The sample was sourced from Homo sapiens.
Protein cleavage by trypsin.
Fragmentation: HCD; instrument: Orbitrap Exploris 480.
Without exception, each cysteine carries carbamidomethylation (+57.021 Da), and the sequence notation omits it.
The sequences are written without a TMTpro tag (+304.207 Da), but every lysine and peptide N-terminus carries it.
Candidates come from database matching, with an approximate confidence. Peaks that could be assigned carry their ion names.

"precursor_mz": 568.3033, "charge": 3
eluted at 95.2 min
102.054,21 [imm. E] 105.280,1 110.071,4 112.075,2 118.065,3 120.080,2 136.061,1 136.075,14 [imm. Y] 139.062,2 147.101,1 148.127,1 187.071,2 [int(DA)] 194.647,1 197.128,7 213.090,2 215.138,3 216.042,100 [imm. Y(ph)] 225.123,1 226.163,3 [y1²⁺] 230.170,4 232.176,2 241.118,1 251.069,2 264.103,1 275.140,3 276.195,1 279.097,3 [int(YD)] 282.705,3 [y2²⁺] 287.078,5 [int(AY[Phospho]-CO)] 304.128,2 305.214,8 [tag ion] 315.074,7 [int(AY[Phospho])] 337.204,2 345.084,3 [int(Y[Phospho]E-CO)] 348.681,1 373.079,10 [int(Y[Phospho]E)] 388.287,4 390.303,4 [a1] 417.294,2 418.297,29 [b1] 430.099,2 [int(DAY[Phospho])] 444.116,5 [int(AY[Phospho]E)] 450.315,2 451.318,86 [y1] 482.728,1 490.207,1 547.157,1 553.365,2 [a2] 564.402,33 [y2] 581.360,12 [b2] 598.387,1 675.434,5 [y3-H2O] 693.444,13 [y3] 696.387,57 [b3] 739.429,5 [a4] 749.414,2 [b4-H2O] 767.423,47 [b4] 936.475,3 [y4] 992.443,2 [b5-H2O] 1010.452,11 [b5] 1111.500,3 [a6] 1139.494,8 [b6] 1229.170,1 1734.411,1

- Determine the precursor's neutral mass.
  First m/z − 1.00728, then × 3: 1701.888 Da.

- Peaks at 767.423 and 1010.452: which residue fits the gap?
  Between the peaks lies a gap of 243.029, matching tyrosine (Y) with phosphorylation, for which the residue mass is 243.030.

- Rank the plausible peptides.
    LYDAY[Phospho]ELK (almost certain)

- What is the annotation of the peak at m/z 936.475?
  The peak at m/z 936.475 belongs to y4, i.e. the last 4 residues (YELK), charge 1+.

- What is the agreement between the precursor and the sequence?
  Error +0.3 ppm vs. calculated m/z 568.3031.